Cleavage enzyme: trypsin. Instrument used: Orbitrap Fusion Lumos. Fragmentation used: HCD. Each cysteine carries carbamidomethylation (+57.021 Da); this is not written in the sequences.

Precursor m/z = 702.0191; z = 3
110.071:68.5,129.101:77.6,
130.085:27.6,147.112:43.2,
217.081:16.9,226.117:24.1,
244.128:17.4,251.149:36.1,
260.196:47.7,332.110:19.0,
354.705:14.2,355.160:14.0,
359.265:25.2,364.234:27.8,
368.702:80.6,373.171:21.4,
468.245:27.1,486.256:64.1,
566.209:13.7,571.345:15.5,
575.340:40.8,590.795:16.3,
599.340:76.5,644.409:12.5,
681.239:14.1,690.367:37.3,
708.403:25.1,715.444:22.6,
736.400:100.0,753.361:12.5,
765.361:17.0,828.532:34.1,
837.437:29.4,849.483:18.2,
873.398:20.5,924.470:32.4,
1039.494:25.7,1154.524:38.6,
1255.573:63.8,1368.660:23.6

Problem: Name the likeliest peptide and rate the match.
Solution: (ac)-SDKIIHLTDDSFDTDVLK
ID confidence: almost certain, 99%

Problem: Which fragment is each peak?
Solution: b6 = 736.40; b6^2 = 368.70; y1-H2O = 129.10; b5 = 599.34; imm H = 110.07; b4 = 486.26; y11 = 1255.57; y2 = 260.20; y1 = 147.11; y5 = 575.34; y10 = 1154.52; y6 = 690.37; internal IH = 251.15; y8 = 924.47; y7 = 837.44; internal IIH = 364.23; y1-NH3 = 130.09; b4-H2O = 468.25; y9 = 1039.49; y3 = 359.27; a6 = 708.40; y12 = 1368.66; b3 = 373.17; b15^2 = 873.40; internal TDD = 332.11; b7 = 849.48; internal DK = 244.13; b13^2 = 765.36; a2 = 217.08; b10^2 = 590.80; a5 = 571.35; b3-H2O = 355.16; y13^2 = 753.36

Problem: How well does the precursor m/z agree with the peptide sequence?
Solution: Calculated m/z: 702.0197; error: -0.8 ppm.

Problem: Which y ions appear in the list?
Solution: y1, y2, y3, y5, y6, y7, y8, y9, y10, y11, y12 and y13.

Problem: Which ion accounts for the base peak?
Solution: The signal at m/z 736.400 corresponds to b6, namely the first 6 residues (SDKIIH), charge 1+.